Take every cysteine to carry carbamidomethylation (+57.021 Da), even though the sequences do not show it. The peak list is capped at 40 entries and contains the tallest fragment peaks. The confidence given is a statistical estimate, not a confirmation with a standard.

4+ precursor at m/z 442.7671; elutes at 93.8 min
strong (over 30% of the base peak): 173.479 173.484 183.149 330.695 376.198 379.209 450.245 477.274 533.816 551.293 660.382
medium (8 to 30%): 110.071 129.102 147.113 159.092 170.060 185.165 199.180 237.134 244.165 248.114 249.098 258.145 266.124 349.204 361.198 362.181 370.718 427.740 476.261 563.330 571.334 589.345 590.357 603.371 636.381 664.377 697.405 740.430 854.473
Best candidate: QHLPIILVNHLTLEK
Estimated confidence: 99%
Not ruled out: none close
Mods: none
Calculated monoisotopic mass: 1767.0407 Da
Mass error: -0.8 ppm
Matched intensity: 41%
Protein match: PPM-type phosphatase domain-containing protein (CHLRE_01g030200v5, A8HQG8)
Location: 200-214
Order not fixed by the main ion series: Q1-H2, L11-E14
Interpreted peaks: immonium H at 110.07; y1-H2O at 129.10; y1 at 147.11; y4-NH3++ at 237.13; b2-H2O at 248.11; b2-NH3 at 249.10; y2-H2O at 258.15; b2 at 266.12; b3-H2O at 361.20; b3-NH3 at 362.18; y6++ at 370.72; b3 at 379.21; y7++ at 427.74; b4 at 476.26; y8++ at 477.27; y9++ at 533.82; b5-H2O at 571.33; b5 at 589.35; y10++ at 590.36; y5 at 603.37; y6 at 740.43; y7 at 854.47
Apparently also in the isolation window: HVGISGLPLGAFR [z=3] - y4 at 450.25; b6 at 551.29; y5 at 563.33; y6 at 660.38; b7 at 664.38

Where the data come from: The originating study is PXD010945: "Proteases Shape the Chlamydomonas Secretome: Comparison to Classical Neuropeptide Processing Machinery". The biological material was derived from Chlamydomonas reinhardtii. Recorded for this sample: material: soluble secretome of mating gametes; extract: SDS-PAGE gel slice, tryptic digest. The peptides come from proteins digested with trypsin. Setup: Orbitrap Fusion, HCD.